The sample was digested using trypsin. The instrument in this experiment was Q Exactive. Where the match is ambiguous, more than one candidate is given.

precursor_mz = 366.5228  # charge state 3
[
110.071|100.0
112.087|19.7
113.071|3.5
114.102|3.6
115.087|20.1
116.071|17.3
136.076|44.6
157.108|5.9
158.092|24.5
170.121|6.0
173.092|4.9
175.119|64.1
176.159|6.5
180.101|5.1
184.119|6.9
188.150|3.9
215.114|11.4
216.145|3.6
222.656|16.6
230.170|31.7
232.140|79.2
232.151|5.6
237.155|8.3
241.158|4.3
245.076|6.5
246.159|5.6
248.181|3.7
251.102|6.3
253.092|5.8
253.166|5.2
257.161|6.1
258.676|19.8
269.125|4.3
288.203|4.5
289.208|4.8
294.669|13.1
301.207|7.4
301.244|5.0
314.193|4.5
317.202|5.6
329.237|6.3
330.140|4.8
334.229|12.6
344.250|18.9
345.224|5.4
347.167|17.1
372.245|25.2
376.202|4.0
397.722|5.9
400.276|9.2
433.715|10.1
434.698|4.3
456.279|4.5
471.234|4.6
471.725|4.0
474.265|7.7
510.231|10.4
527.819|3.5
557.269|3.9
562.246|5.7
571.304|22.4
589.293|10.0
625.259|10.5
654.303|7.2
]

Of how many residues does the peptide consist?
Peptide length = 7 residues.

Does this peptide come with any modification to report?
Yes: a TMT 6/10/11-plex tag on the N-terminus and deamidation on N5.

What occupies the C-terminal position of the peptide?
Arginine (R).

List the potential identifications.
[TMT6plex]-SRDYN[Deamidated]GR
Probability: 99%

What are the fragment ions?
| m/z | ion |
|---|---|
| 112.09 | imm R-NH3 |
| 136.08 | imm Y |
| 157.11 | y1-H2O |
| 158.09 | y1-NH3 |
| 175.12 | y1 |
| 215.11 | y2-NH3 |
| 230.17 | whole tag |
| 232.14 | y2 |
| 237.16 | b2(2+) |
| 289.21 | a1 |
| 294.67 | b3(2+) |
| 317.20 | b1 |
| 330.14 | y3-NH3 |
| 347.17 | y3 |
| 376.20 | b4(2+) |
| 433.72 | b5(2+) |
| 456.28 | b2-NH3 |
| 510.23 | y4 |
| 571.30 | b3-NH3 |
| 625.26 | y5 |

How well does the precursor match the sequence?
Expected m/z 366.5228; deviation +0.1 ppm.

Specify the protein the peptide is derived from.
RNA-binding protein 3 (RBM3, P98179), residues 132 to 138.

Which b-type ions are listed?
b1, b2, b3, b4 and b5.